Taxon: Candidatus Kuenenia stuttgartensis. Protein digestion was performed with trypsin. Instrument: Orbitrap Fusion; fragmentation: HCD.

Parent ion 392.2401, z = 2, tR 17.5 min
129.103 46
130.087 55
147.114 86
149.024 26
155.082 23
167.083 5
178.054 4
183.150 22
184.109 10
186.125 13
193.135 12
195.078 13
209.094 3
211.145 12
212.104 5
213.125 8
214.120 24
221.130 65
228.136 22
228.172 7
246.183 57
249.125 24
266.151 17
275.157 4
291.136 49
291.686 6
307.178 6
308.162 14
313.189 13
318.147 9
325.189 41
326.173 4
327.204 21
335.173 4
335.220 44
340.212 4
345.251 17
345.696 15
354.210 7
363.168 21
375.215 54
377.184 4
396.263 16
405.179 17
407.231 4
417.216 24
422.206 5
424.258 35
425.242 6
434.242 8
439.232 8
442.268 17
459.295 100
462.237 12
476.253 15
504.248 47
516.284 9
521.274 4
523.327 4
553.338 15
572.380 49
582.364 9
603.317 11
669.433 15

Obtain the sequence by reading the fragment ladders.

Precursor m/z = 392.2401, charge = 2+, neutral mass = 782.466 Da.

y series, reading in from the C-terminus, initial value water plus a proton (19.018):
y1 147.114: +128.096 = K
y2 246.183: +99.069 = V
y3 345.251: +99.068 = V
y4 459.295: +114.044 = N
y5 572.380: +113.085 = L/I
y6 669.433: +97.053 = P
Last y -> MH+ (whole peptide): 114.04 = N

b fragments, read from the N-terminus, starting with one proton (1.007):
b2 212.104: +211.097 = a gap that fits N + P (order open)
b3 325.189: +113.085 = L/I
b4 439.232: +114.043 = N
Taking water and the last b ion from MH+ leaves 326.23 = a gap, not read here

Record: peptide NPLNVVK, matched; mass 782.465 Da, calculated. These steps cannot tell L from I.

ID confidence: near certain, 99%
Annotated peaks:
y1-H2O 129.10
y1-NH3 130.09
y1 147.11
PL-CO internal 183.15
a2 184.11
NV-CO internal 186.13
b2-NH3 195.08
PL internal 211.15
b2 212.10
NV internal 214.12
LN internal 228.14
y2-H2O 228.17
y2 246.18
b3-H2O 307.18
b3-NH3 308.16
NVV internal 313.19
b3 325.19
LNV internal 327.20
y6^2 335.22
y3 345.25
b4-NH3 422.21
PLNV internal 424.26
b4 439.23
y4-NH3 442.27
y4 459.30
b5-NH3 521.27
PLNVV internal 523.33
y5 572.38
y6 669.43